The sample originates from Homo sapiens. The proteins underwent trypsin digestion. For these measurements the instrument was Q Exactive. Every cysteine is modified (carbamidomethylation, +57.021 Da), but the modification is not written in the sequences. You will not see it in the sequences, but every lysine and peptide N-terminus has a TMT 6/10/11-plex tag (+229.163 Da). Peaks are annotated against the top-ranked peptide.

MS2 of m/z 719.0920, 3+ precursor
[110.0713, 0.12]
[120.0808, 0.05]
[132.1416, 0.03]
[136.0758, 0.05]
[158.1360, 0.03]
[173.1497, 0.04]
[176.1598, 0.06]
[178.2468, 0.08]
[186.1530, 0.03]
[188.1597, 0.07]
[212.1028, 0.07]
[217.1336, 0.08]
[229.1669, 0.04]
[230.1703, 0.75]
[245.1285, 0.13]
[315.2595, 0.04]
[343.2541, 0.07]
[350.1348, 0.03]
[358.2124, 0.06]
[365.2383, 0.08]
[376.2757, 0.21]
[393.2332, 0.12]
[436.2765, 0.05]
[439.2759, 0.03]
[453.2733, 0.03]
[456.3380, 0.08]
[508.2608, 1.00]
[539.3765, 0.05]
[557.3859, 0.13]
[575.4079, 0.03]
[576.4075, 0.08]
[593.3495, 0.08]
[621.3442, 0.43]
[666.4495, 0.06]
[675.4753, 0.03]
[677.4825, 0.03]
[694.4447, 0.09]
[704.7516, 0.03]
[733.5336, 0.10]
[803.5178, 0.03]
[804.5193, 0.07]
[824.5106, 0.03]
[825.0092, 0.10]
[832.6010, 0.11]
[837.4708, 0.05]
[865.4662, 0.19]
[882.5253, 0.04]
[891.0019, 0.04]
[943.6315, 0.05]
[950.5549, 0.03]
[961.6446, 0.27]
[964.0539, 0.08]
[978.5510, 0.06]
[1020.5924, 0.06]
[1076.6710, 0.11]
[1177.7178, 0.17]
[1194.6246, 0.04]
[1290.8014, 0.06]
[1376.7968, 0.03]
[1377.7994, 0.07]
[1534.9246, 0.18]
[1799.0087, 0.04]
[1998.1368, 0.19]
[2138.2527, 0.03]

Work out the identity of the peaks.
376.2757 is y1; 733.5336 is y2; 832.6010 is y3; 961.6446 is y4; 1076.6710 is y5; 1177.7178 is y6; 1290.8014 is y7; 1534.9246 is y9; 824.5106 is y10(2+); 393.2332 is b1; 508.2608 is b2; 621.3442 is b3; 865.4662 is b5; 978.5510 is b6; 1194.6246 is b8; 943.6315 is y4-18; 365.2383 is a1; 593.3495 is a3; 837.4708 is a5; 950.5549 is a6; 217.1336 is int(PF-28); 245.1285 is int(PF); 358.2124 is int(LPF); 120.0808 is immonium F; 136.0758 is immonium Y; 230.1703 is whole tag

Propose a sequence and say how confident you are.
YDLPFITDEVKK
Estimated confidence: very strong

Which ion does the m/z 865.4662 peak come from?
The ion observed at m/z 865.4662 is b5. It represents the first 5 residues (YDLPF), charge 1+.